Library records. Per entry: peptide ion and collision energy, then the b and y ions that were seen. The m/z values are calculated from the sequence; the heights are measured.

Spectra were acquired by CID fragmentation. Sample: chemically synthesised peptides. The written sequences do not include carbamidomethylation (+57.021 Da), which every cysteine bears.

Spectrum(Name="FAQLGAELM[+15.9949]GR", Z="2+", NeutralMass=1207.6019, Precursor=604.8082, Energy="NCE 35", x=[749.3610,862.4451,495.7555,347.1714,460.2554,621.3025,692.3396,492.2599,588.3140,379.1758,977.4761,517.2769,717.3566,830.4407,232.1404,990.5037,531.2740,219.1128,1034.4976,375.1842,1061.5408,175.1190,431.7262,311.1549], y=[100,40,38,33,31,29,25,23,15,14,13,12,12,10,9,6,4,3,2,1,1,1,1,1], ann=["y7","y8","y9++","b3","b4","y5","y6","y4","b6","y3","b9","b5","b7","b8","y2","y9","y10++","b2","b10","y7++","y10","y1","y8++","y5++"])

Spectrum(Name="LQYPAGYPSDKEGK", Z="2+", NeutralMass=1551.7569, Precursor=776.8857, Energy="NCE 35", x=[656.3144,1148.5582,760.3835,1311.6216,574.7828,405.2133,980.4683,793.3879,242.1499,461.2718,923.4469,1349.6372,1051.5055,1092.4996,663.3308,630.3246,720.3437,576.2988,333.1768,502.2660,573.3031,462.2271,1220.5946,526.2563,890.4407,703.8329,1406.6587,675.3223,977.4727,490.7378,380.6954], y=[100,100,42,20,18,16,12,11,11,8,7,7,7,5,5,4,3,3,3,2,1,1,1,1,1,1,1,1,1,1,1], ann=["y12++","y11","y7","y12","y11++","b3","y9","b7","b2","y4","y8","b12","y10","b10","y6","b6","y13++","y5","y3","b4","b5","y8++","b11","y10++","b8","b13++","b13","b12++","b9","y9++","y7++"])

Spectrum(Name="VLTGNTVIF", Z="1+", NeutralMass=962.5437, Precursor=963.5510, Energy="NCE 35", x=[798.4720,685.3879,650.3508,751.3985,586.3195,485.2718,593.3293,864.4825,314.2074,371.2289,479.2864,378.2387,279.1703], y=[100,77,47,20,18,7,1,1,1,1,1,1,1], ann=["b8","b7","y6","y7","b6","b5","y5","y8","b3","b4","y4","y3","y2"])

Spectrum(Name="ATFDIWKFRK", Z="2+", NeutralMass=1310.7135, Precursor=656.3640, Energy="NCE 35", x=[764.4566,570.3217,583.3113,578.3773,877.5406,450.2823,435.1874,620.8455,439.2740,992.5676,548.2715,496.7874,734.3508,303.2139,1139.6360,1009.5142,382.7319,1165.6152,862.4457,505.2607,320.1605,1240.6837], y=[100,82,72,56,52,47,39,37,23,19,18,17,14,13,10,9,8,7,3,2,2,1], ann=["y5","y8++","b9++","y4","y6","y3","b4","y9++","y6++","y7","b5","y7++","b6","y2","y8","b8","y5++","b9","b7","b8++","b3","y9"])

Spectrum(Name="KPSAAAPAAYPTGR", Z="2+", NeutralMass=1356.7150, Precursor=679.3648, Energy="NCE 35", x=[832.4312,526.2984,903.4683,1132.5746,615.3173,974.5054,1229.6273,1045.5425,226.1550,430.2408,928.4887,455.2613,593.3042,664.3413,765.4254,384.2242,735.3784,416.7192,368.1928,623.3511,694.3882,1183.6106,313.1870,1126.5891,232.1404,1025.5415,452.2378,333.1881,312.1792,592.3090,523.2749,513.2744,383.2163], y=[100,33,27,24,21,17,12,11,10,9,9,8,7,5,3,3,3,3,1,1,1,1,1,1,1,1,1,1,1,1,1,1,1], ann=["y8","b6","y9","y12","y13++","y10","y13","y11","b2","y4","b10","b5","y5","y6","b9","b4","y7","y8++","y7++","b7","b8","b13","b3","b12","y2","b11","y9++","y3","b7++","b13++","y11++","b11++","b9++"])

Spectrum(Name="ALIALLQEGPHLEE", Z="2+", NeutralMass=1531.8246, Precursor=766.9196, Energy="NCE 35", x=[681.3203,852.5189,624.2988,909.5404,693.3930,595.4178,938.4214,1051.5055,482.3337,810.3629,723.4763,674.8590,369.2496,1164.5895,1235.6266,1256.7361,298.2125,527.2460,618.3170,1143.6521,1385.7787,1348.7107,390.1871,405.6851,1006.5931,628.8717,582.7984,277.1030,526.2563,572.3297,469.7143], y=[100,78,49,42,37,36,33,33,30,28,21,15,15,13,11,6,6,3,3,2,1,1,1,1,1,1,1,1,1,1,1], ann=["y6","b8","y5","b9","b13++","b6","y8","y9","b5","y7","b7","y12++","b4","y10","y11","b12","b3","y4","y11++","b11","b13","y12","y3","y7++","b10","b12++","y10++","y2","y9++","b11++","y8++"])

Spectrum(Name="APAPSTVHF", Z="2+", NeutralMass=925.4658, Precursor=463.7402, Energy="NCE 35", x=[687.3461,428.2216,758.3832,379.6952,381.2007,240.1343,169.0972,344.1767,590.2933,303.1452,761.3940,624.3351,166.0863,503.2613,855.4359,402.2136,424.2191,337.1870,525.2667,295.6503], y=[100,79,44,43,33,30,29,24,9,7,6,5,3,2,2,2,1,1,1,1], ann=["y6","y8++","y7","y7++","b8++","b3","b2","y6++","y5","y2","b8","b7","y1","y4","y8","y3","b5","b4","b6","y5++"])

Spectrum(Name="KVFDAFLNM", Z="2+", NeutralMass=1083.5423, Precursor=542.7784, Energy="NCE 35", x=[821.4556,524.2537,708.3715,935.4985,561.3031,264.1013,490.2660,411.2314,377.1853,710.3178,375.2391,228.1707,595.2908,857.3862,281.1552,354.6894,956.4546], y=[100,99,69,60,50,49,34,33,32,21,20,13,10,8,5,2,1], ann=["b7","y4","b6","b8","b5","y2","b4","b7++","y3","y6","b3","b2","y5","y7","b5++","b6++","y8"])

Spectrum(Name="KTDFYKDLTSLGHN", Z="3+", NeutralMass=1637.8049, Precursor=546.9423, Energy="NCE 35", x=[755.8622,705.3384,628.3049,527.2573,506.2609,753.8830,655.3086,647.8250,440.2252,856.4159,327.1411,741.3890,492.2453,492.7591,449.7189,783.4036,345.1768,685.3535,574.2908,328.1579,270.1197,984.5109,556.7848,230.1499,898.4305,600.3008,1147.5742,1011.5146,314.6561,428.7116,392.2054,371.1981,1112.5623,173.0921,246.6263,264.1323,220.6162,1369.6998,164.0742,1312.6783,1294.6426,1409.6696], y=[100,30,29,29,17,14,13,13,13,12,11,10,10,10,8,8,5,4,4,3,3,3,2,2,2,2,1,1,1,1,1,1,1,1,1,1,1,1,1,1,1,1], ann=["y13++","y12++","y6","y5","b8++","b13++","b5","y11++","y4","y8","y3","y7","b4","y9++","b7++","b6","b3","b12++","y10++","b5++","y2","y9","b9++","b2","b7","b10++","y10","b8","y6++","y8++","b6++","y7++","b9","b3++","b4++","y5++","y4++","b12","y3++","b11","y11","y12"])

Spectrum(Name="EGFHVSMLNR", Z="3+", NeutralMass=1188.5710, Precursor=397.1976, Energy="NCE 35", x=[402.2459,289.1619,533.2864,201.6266,267.1469,428.7265,175.1190,620.3185,502.2607,285.6372,471.1987,530.7715,145.0846,329.1532,187.0713,508.2369,788.3396,570.2671,334.1397,236.1030,657.2991,719.3868,901.4236,394.6734,856.4458], y=[100,64,45,25,21,5,3,2,2,1,1,1,1,1,1,1,1,1,1,1,1,1,1,1,1], ann=["y3","y2","y4","y3++","y4++","y7++","y1","y5","y8++","b5++","b4","y9++","y2++","b6++","b2","b9++","b7","b5","b3","b4++","b6","y6","b8","b7++","y7"])